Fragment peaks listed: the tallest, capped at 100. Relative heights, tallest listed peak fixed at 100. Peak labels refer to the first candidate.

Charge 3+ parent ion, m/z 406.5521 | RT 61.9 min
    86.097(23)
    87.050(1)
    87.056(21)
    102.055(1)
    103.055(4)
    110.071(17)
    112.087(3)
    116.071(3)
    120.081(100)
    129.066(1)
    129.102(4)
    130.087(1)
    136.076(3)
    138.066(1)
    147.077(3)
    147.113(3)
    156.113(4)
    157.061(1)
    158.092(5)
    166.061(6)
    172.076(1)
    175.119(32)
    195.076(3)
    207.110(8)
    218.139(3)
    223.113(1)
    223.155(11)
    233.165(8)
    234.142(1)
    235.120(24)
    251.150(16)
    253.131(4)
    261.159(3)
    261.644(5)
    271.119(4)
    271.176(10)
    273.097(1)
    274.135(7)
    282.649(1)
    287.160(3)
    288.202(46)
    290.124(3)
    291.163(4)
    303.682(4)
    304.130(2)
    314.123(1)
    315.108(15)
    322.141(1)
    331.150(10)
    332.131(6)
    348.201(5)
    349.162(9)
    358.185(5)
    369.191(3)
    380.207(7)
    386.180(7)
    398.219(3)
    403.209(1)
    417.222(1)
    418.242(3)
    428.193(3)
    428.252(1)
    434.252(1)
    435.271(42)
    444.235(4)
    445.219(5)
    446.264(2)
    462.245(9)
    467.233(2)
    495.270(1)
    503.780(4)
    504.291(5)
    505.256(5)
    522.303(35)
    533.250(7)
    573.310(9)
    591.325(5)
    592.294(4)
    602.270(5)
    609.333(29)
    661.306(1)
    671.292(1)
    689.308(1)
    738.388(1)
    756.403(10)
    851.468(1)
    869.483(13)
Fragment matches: 86.097: immonium L/I, 87.056: a1, 110.071: immonium H, 112.087: immonium R-NH3, 120.081: immonium F, 158.092: y1-NH3, 175.119: y1, 195.076: b2-NH3, 218.139: y3 2+, 223.113: b4-NH3 2+, 223.155: internal HL-CO, 233.165: internal LF-CO, 235.120: internal PH, 251.150: internal HL, 261.159: internal LF, 271.176: y2-NH3, 288.202: y2, 304.130: internal FSS-H2O, 322.141: internal FSS, 331.150: b3-H2O, 332.131: b3-NH3, 348.201: internal PHL, 349.162: b3, 398.219: internal HLF, 418.242: y3-NH3, 434.252: a4, 435.271: y3, 444.235: b4-H2O, 445.219: b4-NH3, 462.245: b4, 495.270: internal PHLF, 503.780: y8 2+, 504.291: y4-H2O, 522.303: y4, 591.325: y5-H2O, 609.333: y5, 738.388: y6-H2O, 756.403: y6, 851.468: y7-H2O, 869.483: y7
Candidate: NPHLFSSFLR, probability 99%
Molecular formula: C57H84N16O14; Precursor error: -0.7 ppm; Explained intensity: 76%; Backbone bonds with an ion: 8 of 9; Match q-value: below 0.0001; Protein: ABC transporter ATP-binding protein (IGS65_000435, A0AAX1K376); Protein positions: 108-117; Species: Streptococcus mutans; Precursor neutral mass: 1216.634 Da

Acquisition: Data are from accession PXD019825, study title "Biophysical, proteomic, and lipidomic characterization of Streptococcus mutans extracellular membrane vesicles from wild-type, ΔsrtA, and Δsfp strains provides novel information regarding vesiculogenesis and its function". The biological material was derived from Streptococcus mutans serotype C. Sample conditions: material: cytoplasmic membrane; medium: Terleckyj defined medium; genotype: wild type. Digestion of the proteins employed trypsin. The measurements were made on Q Exactive HF.